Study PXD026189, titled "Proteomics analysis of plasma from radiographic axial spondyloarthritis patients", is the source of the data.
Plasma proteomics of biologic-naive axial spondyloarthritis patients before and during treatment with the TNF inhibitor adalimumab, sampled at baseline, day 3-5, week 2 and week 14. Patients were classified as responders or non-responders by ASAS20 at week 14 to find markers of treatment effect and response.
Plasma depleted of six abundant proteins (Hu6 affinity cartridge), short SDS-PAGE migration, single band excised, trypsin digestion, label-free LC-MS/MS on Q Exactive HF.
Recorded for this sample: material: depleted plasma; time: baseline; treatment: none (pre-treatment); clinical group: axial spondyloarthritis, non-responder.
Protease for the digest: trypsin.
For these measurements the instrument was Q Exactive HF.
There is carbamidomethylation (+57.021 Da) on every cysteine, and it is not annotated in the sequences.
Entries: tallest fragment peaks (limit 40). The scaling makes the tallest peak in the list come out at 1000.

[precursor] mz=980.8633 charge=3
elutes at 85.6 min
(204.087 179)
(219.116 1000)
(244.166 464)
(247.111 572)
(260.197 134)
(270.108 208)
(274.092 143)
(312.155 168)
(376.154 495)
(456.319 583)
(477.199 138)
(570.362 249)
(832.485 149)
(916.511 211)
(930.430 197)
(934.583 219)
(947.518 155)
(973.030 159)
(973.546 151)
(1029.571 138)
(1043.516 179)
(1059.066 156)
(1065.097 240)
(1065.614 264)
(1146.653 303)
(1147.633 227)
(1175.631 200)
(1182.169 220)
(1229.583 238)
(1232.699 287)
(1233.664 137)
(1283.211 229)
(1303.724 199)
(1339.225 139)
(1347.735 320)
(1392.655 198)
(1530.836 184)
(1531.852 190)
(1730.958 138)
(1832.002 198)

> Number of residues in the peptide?
It has 26 residues.

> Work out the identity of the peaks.
260.197: y2, 456.319: y4, 570.362: y5, 832.485: y7, 947.518: y8, 1175.631: y10, 1303.724: y11, 1530.836: y13, 1730.958: y15, 1832.002: y16, 916.511: y16(2+), 1146.653: y20(2+), 1182.169: y21(2+), 1232.699: y22(2+), 1283.211: y23(2+), 1347.735: y24(2+), 247.111: b2, 376.154: b3, 477.199: b4, 1339.225: y24-NH3(2+), 312.155: b3-CH4SO, 219.116: a2, 1531.852: y13+i

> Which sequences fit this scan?
1) M[Oxidation]VETTAYALLTSLNLKDIN[Deamidated]YVNPVIK [high, 98%]

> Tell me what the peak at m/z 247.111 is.
m/z 247.111 = b2; the first 2 residues (MV), charge 1+.